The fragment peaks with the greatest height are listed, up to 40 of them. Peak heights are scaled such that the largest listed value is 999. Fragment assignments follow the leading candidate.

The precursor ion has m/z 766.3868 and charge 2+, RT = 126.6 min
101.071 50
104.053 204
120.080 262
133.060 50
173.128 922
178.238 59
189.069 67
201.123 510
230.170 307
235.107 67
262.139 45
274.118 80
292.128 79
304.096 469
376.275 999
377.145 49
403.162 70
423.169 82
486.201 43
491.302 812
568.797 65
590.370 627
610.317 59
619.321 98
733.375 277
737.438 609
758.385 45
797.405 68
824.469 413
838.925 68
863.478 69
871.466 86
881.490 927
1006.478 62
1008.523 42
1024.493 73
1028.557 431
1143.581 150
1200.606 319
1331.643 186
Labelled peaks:
- 376.28: y1 +K[TMT6plex]
- 491.30: y2 +D
- 590.37: y3 +V
- 737.44: y4 +F
- 824.47: y5 +S
- 881.49: y6 +G
- 1028.56: y7 +F
- 1143.58: y8 +D
- 1200.61: y9 +G
- 1331.64: y10 +M
- 201.12: b2 +TV
- 863.48: y6-H2O
- 486.20: b5-H2O
- 173.13: a2
- 189.07: internal-MG
- 235.11: internal-SF
- 274.12: internal-FGS-H2O
- 292.13: internal-FGS
- 304.10: internal-MGD
- 377.15: internal-GDFG
- 403.16: internal-VMGD
- 104.05: imm M
- 120.08: imm F
- 230.17: whole tag
Possible sequences:
- TVMGDFGSFVDK[TMT6plex] (99%)
Formula: C66[13C]4H107N14[15N]O21S
Theoretical neutral mass: 1530.7591 Da
Mass error: -0.0 ppm
Protein match: Albumin (ALB, P49064)
Measured neutral mass: 1530.759 Da

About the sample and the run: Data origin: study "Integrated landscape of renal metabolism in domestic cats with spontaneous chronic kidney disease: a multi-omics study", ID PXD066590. organism=Felis catus. Experimental condition: material: kidney cortex. The digesting enzyme was trypsin. MS used: Orbitrap Fusion Lumos.